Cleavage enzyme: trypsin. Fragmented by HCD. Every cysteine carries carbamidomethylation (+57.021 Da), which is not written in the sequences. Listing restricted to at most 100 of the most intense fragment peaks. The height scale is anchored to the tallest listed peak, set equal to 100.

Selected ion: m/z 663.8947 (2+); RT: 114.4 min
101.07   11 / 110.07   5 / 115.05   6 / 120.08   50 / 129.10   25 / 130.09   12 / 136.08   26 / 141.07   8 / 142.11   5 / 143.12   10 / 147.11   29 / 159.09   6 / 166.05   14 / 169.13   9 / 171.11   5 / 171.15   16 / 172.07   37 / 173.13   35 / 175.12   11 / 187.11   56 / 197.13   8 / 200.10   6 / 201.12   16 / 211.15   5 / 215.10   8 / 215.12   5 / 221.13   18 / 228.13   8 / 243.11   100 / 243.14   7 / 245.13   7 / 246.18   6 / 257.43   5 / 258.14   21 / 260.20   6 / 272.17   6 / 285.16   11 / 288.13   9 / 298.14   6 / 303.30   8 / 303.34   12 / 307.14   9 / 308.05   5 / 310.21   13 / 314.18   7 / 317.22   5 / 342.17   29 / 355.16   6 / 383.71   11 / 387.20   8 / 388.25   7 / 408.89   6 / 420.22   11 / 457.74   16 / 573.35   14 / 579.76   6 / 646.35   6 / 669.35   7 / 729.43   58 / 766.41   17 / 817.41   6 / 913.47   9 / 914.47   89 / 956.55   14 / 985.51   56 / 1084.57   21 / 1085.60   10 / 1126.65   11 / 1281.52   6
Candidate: SLGLNIPVILCK
Chance of being right: 99%
Mods: only the fixed ones
Molecular formula: C60H107N15O16S
Calculated monoisotopic mass: 1325.7741 Da
Intensity explained: 20%
Bonds covered: 6 of 11
Neutral mass: 1325.775 Da
Residues whose order the peaks leave open: S1-L2, L4-I6, P7-I9
Peak annotations: y(1)-H2O 129.10, y(1)-NH3 130.09, y(1) 147.11, a(2) 173.13, b(2) 201.12, b(3) 258.14, y(2) 307.14, y(3) 420.22, y(6) 729.43, y(10) 1126.65